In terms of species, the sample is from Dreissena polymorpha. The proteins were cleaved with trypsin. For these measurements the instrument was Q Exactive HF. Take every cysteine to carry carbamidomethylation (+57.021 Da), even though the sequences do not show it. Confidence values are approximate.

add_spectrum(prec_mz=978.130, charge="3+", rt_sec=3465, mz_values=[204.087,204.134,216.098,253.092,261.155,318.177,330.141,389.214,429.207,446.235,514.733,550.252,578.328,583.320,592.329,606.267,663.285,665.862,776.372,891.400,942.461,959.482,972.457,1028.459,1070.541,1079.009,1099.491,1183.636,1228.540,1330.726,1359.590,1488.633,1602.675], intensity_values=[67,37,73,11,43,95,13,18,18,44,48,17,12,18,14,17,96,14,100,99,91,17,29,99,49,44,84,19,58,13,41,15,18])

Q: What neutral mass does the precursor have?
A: It comes to 2931.368 Da, via (m/z − 1.00728) × 3.

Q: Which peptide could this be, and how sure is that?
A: NTNVLREDKIFNEMEAHDLGCGAGGGK - 0.99

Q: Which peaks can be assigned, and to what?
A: 204.13 y2; 261.16 y3; 318.18 y4; 389.21 y5; 446.24 y6; 606.27 y7; 663.29 y8; 776.37 y9; 891.40 y10; 1028.46 y11; 514.73 y11^2; 1099.49 y12; 550.25 y12^2; 1228.54 y13; 1359.59 y14; 1488.63 y15; 1602.68 y16; 216.10 b2; 330.14 b3; 429.21 b4; 942.46 b8; 1183.64 b10; 592.33 b10^2; 1330.73 b11; 665.86 b11^2; 1079.01 b18^2; 583.32 b10-H2O^2; 972.46 precursor-NH3^3; 253.09 HD internal

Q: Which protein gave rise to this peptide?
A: NTR domain-containing protein (DPMN_187031, A0A9D4DN93), residues 378 to 404; the same sequence is also encoded elsewhere (other genes: 2).

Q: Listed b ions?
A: b2, b3, b4, b8, b10, b11 and b18.

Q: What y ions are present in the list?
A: y2, y3, y4, y5, y6, y7, y8, y9, y10, y11, y12, y13, y14, y15 and y16.

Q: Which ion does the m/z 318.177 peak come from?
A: The peak at m/z 318.177 belongs to y4, i.e. the last 4 residues (GGGK), charge 1+.